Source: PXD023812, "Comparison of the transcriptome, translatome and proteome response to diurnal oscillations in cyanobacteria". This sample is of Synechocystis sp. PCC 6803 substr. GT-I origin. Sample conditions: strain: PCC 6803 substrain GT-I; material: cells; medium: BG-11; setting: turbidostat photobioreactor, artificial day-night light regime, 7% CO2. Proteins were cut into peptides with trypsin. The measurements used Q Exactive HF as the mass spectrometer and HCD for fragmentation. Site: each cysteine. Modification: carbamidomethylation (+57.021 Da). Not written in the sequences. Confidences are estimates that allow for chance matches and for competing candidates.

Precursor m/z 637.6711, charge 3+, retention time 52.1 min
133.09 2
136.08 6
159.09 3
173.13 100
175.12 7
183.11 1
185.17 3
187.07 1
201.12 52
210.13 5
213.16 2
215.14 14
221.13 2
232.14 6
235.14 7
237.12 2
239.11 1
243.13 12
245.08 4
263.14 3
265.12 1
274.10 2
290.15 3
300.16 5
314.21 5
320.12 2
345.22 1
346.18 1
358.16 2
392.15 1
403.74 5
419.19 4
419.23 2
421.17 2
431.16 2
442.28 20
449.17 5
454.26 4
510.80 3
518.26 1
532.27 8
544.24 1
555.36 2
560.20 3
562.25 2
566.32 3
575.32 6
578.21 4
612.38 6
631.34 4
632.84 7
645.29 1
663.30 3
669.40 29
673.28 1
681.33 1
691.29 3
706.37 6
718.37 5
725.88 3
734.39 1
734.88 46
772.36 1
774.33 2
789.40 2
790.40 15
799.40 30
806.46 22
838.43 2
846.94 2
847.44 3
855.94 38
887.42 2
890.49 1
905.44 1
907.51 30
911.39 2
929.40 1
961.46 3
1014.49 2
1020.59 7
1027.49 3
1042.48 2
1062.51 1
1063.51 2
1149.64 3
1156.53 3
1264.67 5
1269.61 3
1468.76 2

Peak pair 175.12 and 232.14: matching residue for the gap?
Between the peaks lies a gap of 57.02, matching glycine (G), for which the residue mass is 57.02.

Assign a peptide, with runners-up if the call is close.
TVIEGFDEITHGGLPIGR (0.99)

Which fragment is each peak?
175.12 y_1 +R, 232.14 y_2 +G, 345.22 y_3 +I, 442.28 y_4 +P, 555.36 y_5 +L, 612.38 y_6 +G, 669.40 y_7 +G, 806.46 y_8 +H, 403.74 y_8^2, 907.51 y_9 +T, 454.26 y_9^2, 1020.59 y_10 +I, 510.80 y_10^2, 1149.64 y_11 +E, 575.32 y_11^2, 1264.67 y_12 +D, 632.84 y_12^2, 706.37 y_13^2 +F, 1468.76 y_14 +G, 734.88 y_14^2, 799.40 y_15^2 +E, 855.94 y_16^2 +I, 201.12 b_2 +TV, 314.21 b_3 +I, 890.49 y_9-NH3, 566.32 y_11-H2O^2, 725.88 y_14-H2O^2, 790.40 y_15-H2O^2, 846.94 y_16-H2O^2, 847.44 y_16-NH3^2, 183.11 b_2-H2O, 173.13 a_2, 185.17 internal VI-CO, 187.07 internal EG, 213.16 internal VI, 215.14 internal IT, 239.11 internal TH, 243.13 internal IE, 245.08 internal DE, 300.16 internal IEG, 320.12 internal GFD, 358.16 internal DEI, 392.15 internal FDE, 449.17 internal EGFD
Probable second peptide in the scan: YVTYATFTGDASVLEDR/3 at m/z 636.64, with 263.14 b_2, 290.15 y_2, 419.19 y_3, 532.27 y_4, 631.34 y_5, 718.37 y_6, 789.40 y_7, 961.46 y_9, 1062.51 y_10